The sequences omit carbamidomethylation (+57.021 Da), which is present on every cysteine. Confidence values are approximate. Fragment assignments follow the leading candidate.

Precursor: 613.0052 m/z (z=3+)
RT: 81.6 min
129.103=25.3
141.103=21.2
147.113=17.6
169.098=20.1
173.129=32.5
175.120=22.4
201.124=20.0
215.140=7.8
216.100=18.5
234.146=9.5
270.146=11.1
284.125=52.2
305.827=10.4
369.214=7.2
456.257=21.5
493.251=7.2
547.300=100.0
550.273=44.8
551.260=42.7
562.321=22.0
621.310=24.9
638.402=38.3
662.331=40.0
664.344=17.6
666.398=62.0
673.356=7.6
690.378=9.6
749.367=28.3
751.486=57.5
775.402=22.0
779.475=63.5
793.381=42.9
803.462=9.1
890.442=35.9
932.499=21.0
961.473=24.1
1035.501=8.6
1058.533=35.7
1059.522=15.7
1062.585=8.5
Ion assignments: {"int(PA-CO)": 141.103, "int(PA)": 169.098, "y1": 175.120, "int(GEP)": 284.125, "b4": 456.257, "y5": 547.300, "a6": 638.402, "y6": 662.331, "b6": 666.398, "a7": 751.486, "y7": 775.402, "b7": 779.475, "y8": 890.442, "y9": 961.473, "y10": 1058.533, "b10": 1062.585}
Assignment: LRGEPLLPADLDGPAFR, secure, 99%
Modified residues: none | Chemical formula: C83H133N23O24 | Backbone bonds with an ion: 9 of 16 | Measured neutral mass: 1835.994 Da
Probably co-isolated: SISISVAGGGGGFGAAGGFGGR, charge 3, m/z 613.64; its peaks: b2 201.124, y5 493.251, y6 550.273, y7 621.310, y9 749.367

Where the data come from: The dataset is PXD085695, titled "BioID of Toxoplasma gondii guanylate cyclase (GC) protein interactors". Biological source: Toxoplasma gondii RH. Sample details: strain: RH; material: tachyzoites (purified from human foreskin fibroblasts); treatment: biotin 160 µM; time: 18 h; medium: D10 medium on human foreskin fibroblasts; extract: streptavidin pull-down of biotinylated proteins, on-bead trypsin digest. The peptides result from digestion with trypsin. Acquisition was done on Q Exactive.